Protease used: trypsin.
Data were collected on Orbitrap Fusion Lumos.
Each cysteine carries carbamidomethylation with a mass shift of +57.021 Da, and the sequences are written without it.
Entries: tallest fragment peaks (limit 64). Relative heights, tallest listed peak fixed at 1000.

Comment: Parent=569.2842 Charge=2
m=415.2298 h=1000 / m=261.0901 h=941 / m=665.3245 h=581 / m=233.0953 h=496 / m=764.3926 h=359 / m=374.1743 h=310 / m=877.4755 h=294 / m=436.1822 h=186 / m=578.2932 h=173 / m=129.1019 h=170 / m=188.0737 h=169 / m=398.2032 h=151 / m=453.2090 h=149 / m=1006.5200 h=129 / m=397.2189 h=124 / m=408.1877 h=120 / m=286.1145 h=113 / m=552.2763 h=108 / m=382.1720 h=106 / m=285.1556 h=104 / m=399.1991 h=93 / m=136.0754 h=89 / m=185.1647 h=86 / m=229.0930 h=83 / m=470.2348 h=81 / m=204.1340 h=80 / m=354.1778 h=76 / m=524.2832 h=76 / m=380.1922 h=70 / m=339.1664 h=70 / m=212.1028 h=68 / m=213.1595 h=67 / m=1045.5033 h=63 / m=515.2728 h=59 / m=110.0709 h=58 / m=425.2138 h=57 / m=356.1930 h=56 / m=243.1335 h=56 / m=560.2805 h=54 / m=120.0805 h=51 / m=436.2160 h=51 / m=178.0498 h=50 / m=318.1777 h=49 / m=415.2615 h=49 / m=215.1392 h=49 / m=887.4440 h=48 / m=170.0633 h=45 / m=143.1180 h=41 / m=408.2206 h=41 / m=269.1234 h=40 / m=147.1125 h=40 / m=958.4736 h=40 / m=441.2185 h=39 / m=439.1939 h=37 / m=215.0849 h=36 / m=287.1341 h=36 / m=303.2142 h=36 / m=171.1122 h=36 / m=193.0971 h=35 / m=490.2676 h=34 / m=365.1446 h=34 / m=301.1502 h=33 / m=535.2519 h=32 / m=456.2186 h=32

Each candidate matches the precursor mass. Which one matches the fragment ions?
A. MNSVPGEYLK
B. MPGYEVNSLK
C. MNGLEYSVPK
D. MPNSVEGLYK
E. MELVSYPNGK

Option E, MELVSYPNGK. Matched b and y ions: 2 for A, 2 for B, 2 for C, 2 for D and 11 for E.

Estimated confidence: 0.99
Fragment assignments: 129.10 [y1-H2O] | 136.08 [immonium Y] | 147.11 [y1] | 185.16 [internal LV-CO] | 204.13 [y2] | 212.10 [internal PN] | 213.16 [internal LV] | 215.14 [internal EL-CO] | 233.10 [a2] | 243.13 [internal EL] | 261.09 [b2] | 269.12 [internal PNG] | 301.15 [y3-NH3] | 318.18 [y3] | 374.17 [b3] | 397.22 [y4-H2O] | 398.20 [y4-NH3] | 415.23 [y4] | 578.29 [y5] | 665.32 [y6] | 764.39 [y7] | 877.48 [y8] | 1006.52 [y9]